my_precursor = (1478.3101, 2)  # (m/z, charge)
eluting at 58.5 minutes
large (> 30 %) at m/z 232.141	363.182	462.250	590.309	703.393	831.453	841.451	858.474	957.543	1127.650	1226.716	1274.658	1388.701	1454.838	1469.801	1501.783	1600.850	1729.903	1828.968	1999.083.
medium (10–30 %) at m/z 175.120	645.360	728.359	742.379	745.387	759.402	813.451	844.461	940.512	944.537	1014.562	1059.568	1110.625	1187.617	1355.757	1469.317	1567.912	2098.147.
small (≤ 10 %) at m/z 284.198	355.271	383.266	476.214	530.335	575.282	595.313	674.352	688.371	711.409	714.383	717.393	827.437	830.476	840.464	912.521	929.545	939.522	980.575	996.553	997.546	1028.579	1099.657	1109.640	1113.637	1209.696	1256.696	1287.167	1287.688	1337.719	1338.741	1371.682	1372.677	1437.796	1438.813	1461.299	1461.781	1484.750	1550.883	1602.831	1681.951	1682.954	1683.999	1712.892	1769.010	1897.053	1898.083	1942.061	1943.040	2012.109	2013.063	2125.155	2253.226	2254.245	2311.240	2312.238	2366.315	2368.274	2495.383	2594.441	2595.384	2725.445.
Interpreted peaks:
175.120: y_1 +R
232.141: y_2 +G
363.182: y_3 +M
462.250: y_4 +V
590.309: y_5 +Q
703.393: y_6 +I
831.453: y_7 +Q
944.537: y_8 +I
1059.568: y_9 +D
1187.617: y_10 +Q
1274.658: y_11 +S
1388.701: y_12 +N
1501.783: y_13 +I
1600.850: y_14 +V
1729.903: y_15 +E
1828.968: y_16 +V
1942.061: y_17 +I
1999.083: y_18 +G
2098.147: y_19 +V
2311.240: y_21 +NV
1287.167: y_23^2 +FD
284.198: b_3 +LGL
383.266: b_4 +V
530.335: b_5 +F
645.360: b_6 +D
759.402: b_7 +N
858.474: b_8 +V
957.543: b_9 +V
1014.562: b_10 +G
1127.650: b_11 +I
1226.716: b_12 +V
1355.757: b_13 +E
1454.838: b_14 +V
1567.912: b_15 +I
1681.951: b_16 +N
1769.010: b_17 +S
1897.053: b_18 +Q
2125.155: b_20 +DI
2253.226: b_21 +Q
2366.315: b_22 +I
1371.682: y_12-17
1484.750: y_13-17
742.379: b_7-17
840.464: b_8-18
841.451: b_8-17
939.522: b_9-18
940.512: b_9-17
996.553: b_10-18
997.546: b_10-17
1109.640: b_11-18
1110.625: b_11-17
1209.696: b_12-17
1338.741: b_13-17
1437.796: b_14-17
1550.883: b_15-17
355.271: a_4
830.476: a_8
929.545: a_9
1099.657: a_11
1469.317: parent-18^2
1469.801: parent-17^2
476.214: VFDN internal
1372.677: y_12-17 13C
1682.954: b_16 13C
2312.238: y_21 13C
Interpretation: LGLVFDNVVGIVEVINSQDIQIQVMGR
Confidence: confident
Modified residues: none
Monoisotopic mass: 2954.5899 Da
Error: +5.3 ppm
Intensity explained: 89%
Protein match: Adenylyl cyclase-associated protein 2 (CAP2, P40123)
Location: 381-407
Protein's organism: Homo sapiens
Neutral mass: 2954.606 Da
Residues whose order the peaks leave open: L1-L3

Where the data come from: The sample is from Homo sapiens. Digest: trypsin. Fragmentation type: HCD.